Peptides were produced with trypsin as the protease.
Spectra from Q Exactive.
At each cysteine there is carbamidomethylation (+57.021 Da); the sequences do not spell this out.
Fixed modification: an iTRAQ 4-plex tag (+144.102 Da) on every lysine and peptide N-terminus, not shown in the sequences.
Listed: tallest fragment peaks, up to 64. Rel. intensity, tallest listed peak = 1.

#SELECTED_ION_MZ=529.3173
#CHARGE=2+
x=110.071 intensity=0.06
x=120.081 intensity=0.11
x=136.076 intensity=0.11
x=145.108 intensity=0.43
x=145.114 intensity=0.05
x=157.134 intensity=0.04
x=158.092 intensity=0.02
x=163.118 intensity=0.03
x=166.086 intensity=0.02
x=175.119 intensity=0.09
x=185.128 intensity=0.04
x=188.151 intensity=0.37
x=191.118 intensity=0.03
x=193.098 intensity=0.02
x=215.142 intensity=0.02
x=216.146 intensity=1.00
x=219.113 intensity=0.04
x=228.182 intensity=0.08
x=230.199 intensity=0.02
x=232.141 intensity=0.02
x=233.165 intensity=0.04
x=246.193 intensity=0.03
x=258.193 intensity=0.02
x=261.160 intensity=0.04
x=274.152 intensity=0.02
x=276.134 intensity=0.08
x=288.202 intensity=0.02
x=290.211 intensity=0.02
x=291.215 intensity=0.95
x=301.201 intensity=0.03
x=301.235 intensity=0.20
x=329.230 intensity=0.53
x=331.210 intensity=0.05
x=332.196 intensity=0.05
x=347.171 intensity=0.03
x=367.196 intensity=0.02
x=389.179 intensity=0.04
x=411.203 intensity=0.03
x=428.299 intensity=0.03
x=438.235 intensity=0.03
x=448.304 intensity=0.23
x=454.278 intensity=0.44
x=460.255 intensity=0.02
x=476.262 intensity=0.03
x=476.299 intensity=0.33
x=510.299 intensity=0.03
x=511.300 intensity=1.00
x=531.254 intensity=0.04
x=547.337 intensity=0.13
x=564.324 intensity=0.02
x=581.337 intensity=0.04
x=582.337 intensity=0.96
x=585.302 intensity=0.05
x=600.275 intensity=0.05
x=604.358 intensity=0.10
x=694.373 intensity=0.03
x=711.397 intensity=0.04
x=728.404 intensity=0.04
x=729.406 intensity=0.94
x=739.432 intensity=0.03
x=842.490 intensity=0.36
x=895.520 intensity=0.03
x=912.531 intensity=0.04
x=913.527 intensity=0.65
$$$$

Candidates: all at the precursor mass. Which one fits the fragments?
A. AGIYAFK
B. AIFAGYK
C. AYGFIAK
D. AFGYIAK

Choice B, AIFAGYK. Counting the matched b and y ions gives 3 for A, 11 for B, 3 for C and 3 for D.

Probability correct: 99%
Annotated peaks:
y1	291.215
y2	454.278
y3	511.300
y4	582.337
y5	729.406
y6	842.490
b1	216.146
b2	329.230
b3	476.299
b4	547.337
b5	604.358
y4-H2O	564.324
a1	188.151
a2	301.235
a3	448.304
internal FA-CO	191.118
internal FA	219.113
internal IF-CO	233.165
internal IF	261.160
internal FAG	276.134
internal IFA	332.196
imm. F	120.081
imm. Y	136.076
cleaved tag	145.108